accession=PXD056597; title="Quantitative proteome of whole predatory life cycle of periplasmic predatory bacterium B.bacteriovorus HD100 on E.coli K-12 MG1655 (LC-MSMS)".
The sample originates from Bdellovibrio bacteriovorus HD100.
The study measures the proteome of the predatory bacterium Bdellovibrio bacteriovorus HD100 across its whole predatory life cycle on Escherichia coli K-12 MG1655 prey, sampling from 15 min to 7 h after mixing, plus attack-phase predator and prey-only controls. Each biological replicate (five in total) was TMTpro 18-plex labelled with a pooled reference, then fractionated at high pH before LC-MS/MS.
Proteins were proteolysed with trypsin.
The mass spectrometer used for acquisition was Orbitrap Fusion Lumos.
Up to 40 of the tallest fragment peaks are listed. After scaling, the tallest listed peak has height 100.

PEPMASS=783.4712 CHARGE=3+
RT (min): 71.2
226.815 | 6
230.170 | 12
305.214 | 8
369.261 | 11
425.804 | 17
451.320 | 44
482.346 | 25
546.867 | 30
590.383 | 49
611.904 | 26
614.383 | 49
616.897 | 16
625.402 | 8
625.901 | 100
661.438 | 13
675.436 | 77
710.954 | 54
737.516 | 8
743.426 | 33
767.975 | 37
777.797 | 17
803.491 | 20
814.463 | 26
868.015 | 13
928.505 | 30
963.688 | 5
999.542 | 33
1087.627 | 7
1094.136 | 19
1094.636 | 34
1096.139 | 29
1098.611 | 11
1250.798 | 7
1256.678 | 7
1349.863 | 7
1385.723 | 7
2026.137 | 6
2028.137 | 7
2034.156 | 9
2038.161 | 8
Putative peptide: [TMTpro]-K[TMTpro]LIESAVANAEYK[TMTpro] 99%
Mass error: -0.6 ppm
Intensity explained: 80%
Bond coverage: 12 of 12
From protein: Large ribosomal subunit protein uL22 (rplV, Q6MJ19)
Residues: 49-61
Observed mass: 2347.392 Da
Assigned peaks: 451.320 is y1, 614.383 is y2, 743.426 is y3, 814.463 is y4, 928.505 is y5, 999.542 is y6, 1098.611 is y7, 1256.678 is y9, 1385.723 is y10, 737.516 is b1, 369.261 is b1++, 425.804 is b2++, 963.688 is b3, 482.346 is b3++, 546.867 is b4++, 590.383 is b5++, 1250.798 is b6, 625.901 is b6++, 1349.863 is b7, 675.436 is b7++, 710.954 is b8++, 767.975 is b9++, 803.491 is b10++, 868.015 is b11++, 616.897 is b6-H2O++, 777.797 is p-NH3+++, 305.214 is cleaved tag